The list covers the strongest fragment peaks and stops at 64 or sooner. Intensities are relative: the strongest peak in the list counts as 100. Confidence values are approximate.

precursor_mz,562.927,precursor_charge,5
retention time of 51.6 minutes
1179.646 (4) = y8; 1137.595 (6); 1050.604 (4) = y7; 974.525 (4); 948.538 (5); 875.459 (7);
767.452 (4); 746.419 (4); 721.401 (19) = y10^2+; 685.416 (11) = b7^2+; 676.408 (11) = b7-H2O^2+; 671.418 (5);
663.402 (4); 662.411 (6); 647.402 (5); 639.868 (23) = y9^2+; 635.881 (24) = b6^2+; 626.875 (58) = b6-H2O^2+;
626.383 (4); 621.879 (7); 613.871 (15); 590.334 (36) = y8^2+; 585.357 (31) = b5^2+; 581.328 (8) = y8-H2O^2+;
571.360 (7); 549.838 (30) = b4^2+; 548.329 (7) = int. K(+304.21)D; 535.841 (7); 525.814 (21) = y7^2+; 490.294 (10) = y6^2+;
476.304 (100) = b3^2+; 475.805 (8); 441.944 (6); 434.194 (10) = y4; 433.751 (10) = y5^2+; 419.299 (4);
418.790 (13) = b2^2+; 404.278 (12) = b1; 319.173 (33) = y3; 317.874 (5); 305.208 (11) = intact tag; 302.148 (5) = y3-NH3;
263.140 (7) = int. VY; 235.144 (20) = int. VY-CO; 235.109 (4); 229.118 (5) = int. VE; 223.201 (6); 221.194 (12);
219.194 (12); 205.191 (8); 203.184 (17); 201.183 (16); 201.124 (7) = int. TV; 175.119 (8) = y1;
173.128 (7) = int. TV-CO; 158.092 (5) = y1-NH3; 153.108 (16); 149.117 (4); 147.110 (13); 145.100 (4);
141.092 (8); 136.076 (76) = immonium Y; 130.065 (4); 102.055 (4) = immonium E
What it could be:
- (+304.21)-VK(+304.21)DFATVYVEAIK(+304.21)DSGR - almost certain, 99%
Modified residues: an iTRAQ 8-plex tag on the N-terminus, an iTRAQ 8-plex tag on K2 and an iTRAQ 8-plex tag on K13 | Backbone bonds with an ion: 15 of 16

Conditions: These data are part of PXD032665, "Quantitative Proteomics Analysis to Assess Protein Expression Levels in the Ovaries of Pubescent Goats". The sample was sourced from Capra hircus. Digestion enzyme: trypsin. Tandem mass spectra were obtained on Q Exactive HF.